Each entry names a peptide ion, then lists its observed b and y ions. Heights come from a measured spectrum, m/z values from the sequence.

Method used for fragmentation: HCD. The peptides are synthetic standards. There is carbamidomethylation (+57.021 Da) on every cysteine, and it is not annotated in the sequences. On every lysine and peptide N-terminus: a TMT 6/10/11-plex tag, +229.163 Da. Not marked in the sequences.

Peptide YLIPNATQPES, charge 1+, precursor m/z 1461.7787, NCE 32
619.402 : 100 b3
506.318 : 66 b2
1130.641 : 30 b8
843.384 : 19 y8
393.234 : 16 b1
901.534 : 15 b6
1002.582 : 15 b7
830.497 : 11 b5
332.145 : 6 y3
1356.736 : 5 b10
460.204 : 3 y4

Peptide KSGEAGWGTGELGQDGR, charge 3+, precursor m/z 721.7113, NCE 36
232.140 : 100 y2
759.901 : 48 b11^2
494.795 : 41 b6^2
989.465 : 38 y10
430.766 : 33 b4^2
175.119 : 31 y1
616.345 : 28 b8^2
587.835 : 23 b7^2
666.869 : 22 b9^2
966.497 : 21 b15^2
347.167 : 20 y3
466.284 : 20 b5^2
645.331 : 20 y6
831.396 : 20 y8
695.380 : 15 b10^2
816.443 : 15 b12^2
988.583 : 13 b6
995.008 : 13 b16^2
532.247 : 12 y5
932.443 : 11 y9
844.954 : 10 b13^2
1232.565 : 9 y12
931.561 : 8 b5
1303.603 : 8 y13
908.983 : 7 b14^2
1174.662 : 7 b7
366.244 : 5 b3^2
294.218 : 4 b1^2
475.226 : 4 y4
1576.699 : 4 y16
337.734 : 3 b2^2
587.428 : 3 b1

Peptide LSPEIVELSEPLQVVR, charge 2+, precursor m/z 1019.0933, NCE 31
430.286 : 100 b2
1607.900 : 76 y14
343.254 : 68 b1
711.451 : 68 y6
1694.932 : 47 y15
1326.735 : 37 b10
997.577 : 32 b7
656.382 : 29 b4
769.466 : 29 b5
1040.610 : 29 y9
1169.652 : 29 y10
1268.721 : 29 y11
868.534 : 26 b6
927.526 : 21 y8
175.119 : 19 y1
1381.805 : 19 y12
1110.661 : 18 b8
840.494 : 10 y7
1197.693 : 10 b9
274.187 : 5 y2
1510.848 : 5 y13
1863.068 : 5 b15
373.256 : 3 y3
501.314 : 3 y4
804.454 : 3 y14^2
1536.872 : 3 b12
1664.931 : 3 b13
1763.999 : 3 b14

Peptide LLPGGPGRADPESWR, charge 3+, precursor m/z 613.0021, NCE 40
674.326 : 100 y5
582.340 : 48 b10^2
343.254 : 41 b1
456.338 : 35 b2
175.119 : 33 y1
448.230 : 19 y3
667.434 : 17 b5
691.334 : 16 y13^2
695.388 : 10 b12^2
610.413 : 6 b4
489.308 : 5 b8^2
860.390 : 5 y7
361.198 : 4 y2
577.273 : 4 y4
738.904 : 4 b13^2
747.876 : 4 y14^2
337.666 : 2 y5^2
614.297 : 2 y11^2
630.867 : 2 b11^2
789.353 : 2 y6
831.944 : 2 b14^2
524.827 : 1 b9^2
642.808 : 1 y12^2

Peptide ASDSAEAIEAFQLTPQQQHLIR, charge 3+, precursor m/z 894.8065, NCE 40
861.415 : 100 b7
790.378 : 78 b6
1019.574 : 37 y8
661.335 : 35 b5
503.266 : 25 b3
175.119 : 22 y1
1103.542 : 19 b9
590.298 : 17 b4
974.499 : 16 b8
1120.622 : 12 y9
1233.706 : 12 y10
301.207 : 10 b1
1174.579 : 10 b10
538.346 : 9 y4
401.287 : 6 y3
794.463 : 6 y6
922.522 : 6 y7
288.203 : 5 y2
666.405 : 5 y5
1361.765 : 5 y11
510.291 : 3 y8^2
388.239 : 2 b2

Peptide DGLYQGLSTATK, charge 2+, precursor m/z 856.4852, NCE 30
376.276 : 100 y1
515.303 : 98 b3
906.546 : 95 y7
345.197 : 89 b1
806.425 : 88 b5
736.440 : 83 y5
678.366 : 81 b4
1034.604 : 63 y8
863.446 : 60 b6
1197.668 : 58 y9
477.323 : 52 y2
976.530 : 52 b7
1367.773 : 41 y11
548.361 : 40 y3
649.408 : 38 y4
402.219 : 31 b2
1063.562 : 25 b8
1336.695 : 21 b11
1235.647 : 20 b10
1164.610 : 14 b9

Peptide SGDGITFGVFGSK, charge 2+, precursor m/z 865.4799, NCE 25
489.251 : 100 b3
1241.709 : 65 y10
1071.604 : 31 y8
667.398 : 30 y4
659.356 : 28 b5
823.488 : 28 y6
520.329 : 27 y3
1063.562 : 20 b9
376.276 : 19 y1
970.556 : 18 y7
760.404 : 16 b6
907.472 : 16 b7
317.202 : 11 b1
964.494 : 10 b8
463.308 : 9 y2
1210.631 : 9 b10
546.272 : 6 b4
766.466 : 6 y5
1354.684 : 6 b12
1413.758 : 6 y12
1267.652 : 4 b11
374.224 : 3 b2
1184.688 : 3 y9

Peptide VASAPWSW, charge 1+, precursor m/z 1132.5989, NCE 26
558.345 : 100 b4
928.509 : 30 b7
487.308 : 24 b3
841.477 : 21 b6
575.261 : 18 y4
400.276 : 15 b2
329.239 : 12 b1
655.398 : 5 b5
646.298 : 4 y5
804.367 : 3 y7
478.208 : 1 y3

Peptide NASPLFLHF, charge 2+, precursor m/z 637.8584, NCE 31
972.572 : 100 b7
859.488 : 94 b6
303.145 : 47 y2
712.419 : 46 b5
502.282 : 22 b3
555.319 : 22 b8^2
416.229 : 8 y3
166.086 : 4 y1
415.250 : 4 b2
344.213 : 2 b1
563.298 : 2 y4
931.504 : 2 y8

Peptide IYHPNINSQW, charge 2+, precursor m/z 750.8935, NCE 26
643.377 : 100 b3
343.254 : 77 b1
648.849 : 75 b9^2
584.819 : 44 b8^2
541.303 : 42 b7^2
427.740 : 37 b5^2
858.410 : 37 y7
967.556 : 25 b6
1081.599 : 23 b7
484.282 : 21 b6^2
506.318 : 19 b2
854.472 : 18 b5
1168.631 : 16 b8
534.231 : 9 y4
333.156 : 8 y2
420.188 : 5 y3

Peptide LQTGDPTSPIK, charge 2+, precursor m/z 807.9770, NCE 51
343.254 : 100 b1
376.276 : 67 y1
471.313 : 50 b2
744.409 : 32 b5
586.413 : 23 y3
489.360 : 11 y2
572.361 : 10 b3
629.382 : 9 b4
673.445 : 8 y4
871.545 : 2 y6
774.492 : 1 y5

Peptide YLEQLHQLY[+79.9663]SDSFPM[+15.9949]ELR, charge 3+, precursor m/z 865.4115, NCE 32
571.314 : 100 b7^2
876.503 : 64 b5
507.285 : 46 b6^2
763.419 : 40 b4
627.856 : 34 b8^2
749.371 : 26 b9^2
661.334 : 24 y5
850.400 : 23 b11^2
288.203 : 20 y2
1013.562 : 18 b6
895.434 : 17 y7
635.360 : 15 b3
175.119 : 14 y1
893.916 : 11 b12^2
1097.493 : 11 y9
1340.523 : 11 y10
1453.607 : 8 y11
506.318 : 7 b2
393.234 : 6 b1
808.402 : 5 y6
967.450 : 5 b13^2
417.246 : 4 y3
1010.461 : 4 y8
792.887 : 3 b10^2
564.281 : 2 y4

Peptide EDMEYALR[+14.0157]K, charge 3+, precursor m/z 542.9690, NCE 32
734.323 : 100 b4
447.292 : 83 y5^2
577.334 : 74 y7^2
376.276 : 59 y1
474.240 : 54 b2
897.386 : 38 b5
968.423 : 33 b6
634.847 : 26 y8^2
605.280 : 19 b3
626.316 : 15 b8^2
1081.507 : 8 b7

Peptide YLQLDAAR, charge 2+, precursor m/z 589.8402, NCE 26
317.193 : 100 y3
862.487 : 98 b5
175.119 : 33 y1
1004.561 : 23 b7
786.447 : 17 y7
393.234 : 14 b1
634.376 : 14 b3
933.524 : 14 b6
506.318 : 10 b2
545.304 : 7 y5
747.460 : 6 b4
246.156 : 2 y2
432.220 : 2 y4